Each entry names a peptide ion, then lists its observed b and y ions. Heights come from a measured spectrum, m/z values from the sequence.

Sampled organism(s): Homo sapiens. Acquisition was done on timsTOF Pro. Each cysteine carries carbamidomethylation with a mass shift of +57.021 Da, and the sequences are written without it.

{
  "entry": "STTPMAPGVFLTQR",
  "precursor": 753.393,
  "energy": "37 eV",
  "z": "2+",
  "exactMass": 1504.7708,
  "peakList": {"988.557": [100, "y9"], "917.520": [78, "y8"], "589.265": [55, "b6"], "517.309": [54, "y4"], "820.468": [52, "y7"], "842.408": [48, "b9"], "664.378": [45, "y5"], "1216.651": [43, "y11"], "763.446": [37, "y6"], "404.225": [31, "y3"], "387.187": [11, "b4"]}
}

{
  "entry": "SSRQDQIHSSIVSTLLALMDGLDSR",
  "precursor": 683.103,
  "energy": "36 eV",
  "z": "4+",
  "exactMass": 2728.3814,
  "peakList": {"563.765": [100, "b10 2+"], "793.351": [88, "y7"], "476.733": [63, "b8 2+"], "669.842": [59, "b12 2+"], "520.249": [59, "b9 2+"], "662.310": [58, "y6"], "763.882": [57, "b14 2+"], "713.358": [56, "b13 2+"], "547.283": [56, "y5"], "820.424": [49, "b15 2+"], "377.178": [44, "y3"], "620.307": [42, "b11 2+"], "1039.492": [41, "b9"], "815.401": [38, "b7"], "1120.571": [34, "b21 2+"], "952.460": [32, "b8"], "490.262": [26, "y4"], "1090.556": [26, "y10"], "574.258": [24, "b5"], "977.472": [22, "y9"], "745.898": [22, "y14 2+"], "906.435": [22, "y8"], "702.317": [15, "b6"], "876.966": [13, "b16 2+"]}
}

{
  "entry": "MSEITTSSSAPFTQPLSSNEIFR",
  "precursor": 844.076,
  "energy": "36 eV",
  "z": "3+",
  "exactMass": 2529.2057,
  "peakList": {"531.783": [100, "y9 2+"], "768.396": [96, "y13 2+"], "852.421": [56, "y7"], "1062.558": [55, "y9"], "562.254": [54, "b5"], "646.336": [50, "y11 2+"], "803.915": [46, "y14 2+"], "750.334": [43, "b7"], "663.302": [41, "b6"], "461.206": [38, "b4"], "965.505": [38, "y8"], "435.271": [37, "y3"], "595.812": [36, "y10 2+"], "348.122": [35, "b3"], "678.357": [32, "y5"], "890.947": [31, "y16 2+"], "995.435": [30, "b10"], "1291.664": [29, "y11"], "719.870": [28, "y12 2+"], "1190.616": [28, "y10"], "765.389": [24, "y6"], "1468.662": [23, "b14"], "837.366": [12, "b8"]}
}

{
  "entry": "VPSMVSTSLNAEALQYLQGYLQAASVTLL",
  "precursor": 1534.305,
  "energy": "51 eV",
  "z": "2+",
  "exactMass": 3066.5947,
  "peakList": {"532.334": [100, "y5"], "603.371": [98, "y6"], "915.551": [88, "y9"], "902.465": [82, "b9"], "346.234": [67, "y3"], "674.408": [61, "y7"], "789.381": [60, "b8"], "514.269": [55, "b5"], "1216.588": [53, "b12"], "1016.508": [51, "b10"], "702.349": [50, "b7"], "1287.625": [49, "b13"], "1400.709": [47, "b14"], "445.302": [45, "y4"], "601.301": [45, "b6"], "1263.694": [43, "y12"], "1078.614": [42, "y10"], "1135.636": [40, "y11"], "1539.842": [38, "y14"], "1376.778": [31, "y13"], "1667.900": [31, "y15"], "1087.545": [23, "b11"], "1528.768": [18, "b15"], "1691.831": [18, "b16"], "802.467": [16, "y8"]}
}

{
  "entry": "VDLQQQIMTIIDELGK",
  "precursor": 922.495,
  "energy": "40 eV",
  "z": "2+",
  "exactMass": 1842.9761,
  "peakList": {"456.245": [100, "b4"], "787.456": [79, "y7"], "561.288": [77, "y5"], "825.446": [70, "b7"], "584.304": [63, "b5"], "1019.544": [61, "y9"], "674.372": [60, "y6"], "888.504": [51, "y8"], "446.261": [47, "y4"], "1132.628": [36, "y10"], "1283.703": [32, "b11"], "712.362": [17, "b6"], "956.487": [9, "b8"]}
}

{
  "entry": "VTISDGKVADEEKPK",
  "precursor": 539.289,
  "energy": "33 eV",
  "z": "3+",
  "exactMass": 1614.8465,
  "peakList": {"558.283": [100, "b11 2+"], "244.166": [95, "y2"], "708.372": [77, "y13 2+"], "550.801": [75, "y10 2+"], "651.830": [61, "y12 2+"], "745.373": [53, "y6"], "701.383": [44, "b7"], "915.478": [43, "y8"], "816.410": [41, "y7"]}
}